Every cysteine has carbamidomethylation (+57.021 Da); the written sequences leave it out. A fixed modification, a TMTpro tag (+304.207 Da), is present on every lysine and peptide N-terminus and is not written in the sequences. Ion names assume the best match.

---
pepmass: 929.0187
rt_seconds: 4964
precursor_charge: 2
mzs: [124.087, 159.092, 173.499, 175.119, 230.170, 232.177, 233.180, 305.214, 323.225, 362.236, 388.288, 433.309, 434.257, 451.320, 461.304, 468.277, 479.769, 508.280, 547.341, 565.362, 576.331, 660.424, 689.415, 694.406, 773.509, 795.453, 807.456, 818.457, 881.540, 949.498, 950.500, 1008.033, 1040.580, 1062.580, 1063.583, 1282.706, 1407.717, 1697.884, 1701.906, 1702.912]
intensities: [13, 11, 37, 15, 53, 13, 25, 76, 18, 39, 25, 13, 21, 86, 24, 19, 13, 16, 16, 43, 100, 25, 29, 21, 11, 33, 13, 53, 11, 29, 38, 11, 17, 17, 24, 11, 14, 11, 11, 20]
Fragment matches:
- y1 +K, 451.320
- y2 +N, 565.362
- y3 +E, 694.406
- y4 +T, 795.453
- b1 +G, 362.236
- b2 +V, 461.304
- b3 +D, 576.331
- b4 +L, 689.415
- b5 +E, 818.457
- b6 +M, 949.498
- b7 +L, 1062.580
- a2, 433.309
- intact tag, 305.214
Matches:
#1 GVDLEMLTENK	almost certain, 99%
Calculated mass: 1856.0210 Da | Precursor mass error: +1.0 ppm | Matched intensity: 52% | Precursor neutral mass: 1856.023 Da | Order not shown by the fragments: none

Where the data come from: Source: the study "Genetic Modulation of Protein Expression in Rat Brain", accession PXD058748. This one is from Rattus norvegicus. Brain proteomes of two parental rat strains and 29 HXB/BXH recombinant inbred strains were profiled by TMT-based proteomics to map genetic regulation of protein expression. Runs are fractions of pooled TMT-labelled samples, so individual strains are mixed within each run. Sample conditions: material: whole brain. enzyme=trypsin. Instrument = Orbitrap Fusion; fragmentation = HCD.